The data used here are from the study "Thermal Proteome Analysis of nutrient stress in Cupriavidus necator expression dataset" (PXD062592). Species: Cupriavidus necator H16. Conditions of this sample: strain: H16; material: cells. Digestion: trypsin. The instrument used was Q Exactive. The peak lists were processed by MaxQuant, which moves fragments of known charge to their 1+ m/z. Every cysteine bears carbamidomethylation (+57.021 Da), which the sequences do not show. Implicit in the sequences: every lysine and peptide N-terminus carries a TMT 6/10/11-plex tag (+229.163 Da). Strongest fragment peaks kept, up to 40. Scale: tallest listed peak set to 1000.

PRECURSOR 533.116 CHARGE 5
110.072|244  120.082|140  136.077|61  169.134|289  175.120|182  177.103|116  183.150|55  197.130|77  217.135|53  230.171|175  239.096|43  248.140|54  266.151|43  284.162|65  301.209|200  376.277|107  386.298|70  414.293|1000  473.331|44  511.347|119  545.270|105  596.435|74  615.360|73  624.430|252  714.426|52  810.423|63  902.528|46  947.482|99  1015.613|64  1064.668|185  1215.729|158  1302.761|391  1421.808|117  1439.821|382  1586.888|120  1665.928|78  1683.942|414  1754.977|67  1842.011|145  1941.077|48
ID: ALPLPVSAPFHSSLLKPASDR
Estimated confidence: confident
Modified residues: only the fixed ones; Matched intensity: 83%; Bonds covered: 16 of 20; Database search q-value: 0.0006; Protein's organism: Cupriavidus necator; Observed mass: 2660.544 Da
Peak annotations:
- H immonium, 110.072
- F immonium, 120.082
- int(PV-CO), 169.134
- y1, 175.120
- int(PV), 197.130
- tag ion, 230.171
- int(PVS-H2O), 266.151
- int(PVS), 284.162
- b1, 301.209
- a2, 386.298
- b2, 414.293
- b3, 511.347
- y5, 545.270
- a4, 596.435
- b4, 624.430
- y6, 902.528
- y7, 1015.613
- y9, 1215.729
- y10, 1302.761
- y11-H2O, 1421.808
- y11, 1439.821
- y12, 1586.888
- y13-H2O, 1665.928
- y13, 1683.942
- y14, 1754.977
- y15, 1842.011
- y16, 1941.077